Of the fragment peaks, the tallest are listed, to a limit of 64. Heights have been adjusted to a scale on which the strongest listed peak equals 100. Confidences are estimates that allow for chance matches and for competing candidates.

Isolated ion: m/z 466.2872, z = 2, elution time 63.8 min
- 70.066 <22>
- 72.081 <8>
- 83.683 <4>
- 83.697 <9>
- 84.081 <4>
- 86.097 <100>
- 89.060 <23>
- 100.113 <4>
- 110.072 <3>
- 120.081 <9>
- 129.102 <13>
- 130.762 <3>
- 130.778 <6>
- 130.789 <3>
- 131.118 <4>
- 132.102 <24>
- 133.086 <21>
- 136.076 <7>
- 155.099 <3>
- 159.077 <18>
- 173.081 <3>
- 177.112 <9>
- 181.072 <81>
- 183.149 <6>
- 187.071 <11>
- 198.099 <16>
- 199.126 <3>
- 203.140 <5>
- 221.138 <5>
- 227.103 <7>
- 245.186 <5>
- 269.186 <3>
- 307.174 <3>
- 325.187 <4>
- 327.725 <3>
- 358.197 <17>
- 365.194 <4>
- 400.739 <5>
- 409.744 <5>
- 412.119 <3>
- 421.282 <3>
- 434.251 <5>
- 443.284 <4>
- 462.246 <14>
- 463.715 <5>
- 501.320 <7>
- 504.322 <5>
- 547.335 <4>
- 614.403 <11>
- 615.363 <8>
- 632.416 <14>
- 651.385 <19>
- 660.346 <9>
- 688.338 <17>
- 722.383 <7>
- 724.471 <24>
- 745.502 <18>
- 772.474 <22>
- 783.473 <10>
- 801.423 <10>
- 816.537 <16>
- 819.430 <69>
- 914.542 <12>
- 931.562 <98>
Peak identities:
* 132.102 = y1 +L
* 245.186 = y2 +L
* 504.322 = y4 +KM
* 632.416 = y5 +K
* 745.502 = y6 +L
* 816.537 = y7 +A
* 187.071 = b2 +DA
* 400.739 = b7 2+
* 159.077 = a2
* 931.562 = p
* 501.320 = internal LKKM
* 84.081 = immonium K-NH3
* 86.097 = immonium L/I
Possible identities: {"DALKKMLL": 0.99}
Modifications: none; Elemental formula: C42H78N10O11S; Explained intensity: 36%; Backbone bonds with an ion: 6 of 7; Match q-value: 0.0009; Protein match: Mitochondrial inner membrane protein Mpv17 (MPV17, P39210); Species: Homo sapiens; Observed mass: 930.560 Da; Order not shown by the fragments: K5-M6

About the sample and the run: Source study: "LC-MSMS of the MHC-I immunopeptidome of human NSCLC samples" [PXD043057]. Sample source (organism): Homo sapiens. Conditions of this sample: material: lung tumor tissue; clinical group: non-small cell lung carcinoma; extract: MHC class I immunoprecipitation (W6/32), eluted peptides. Digestion protocol: none (no protease). Data were collected on orbitrap.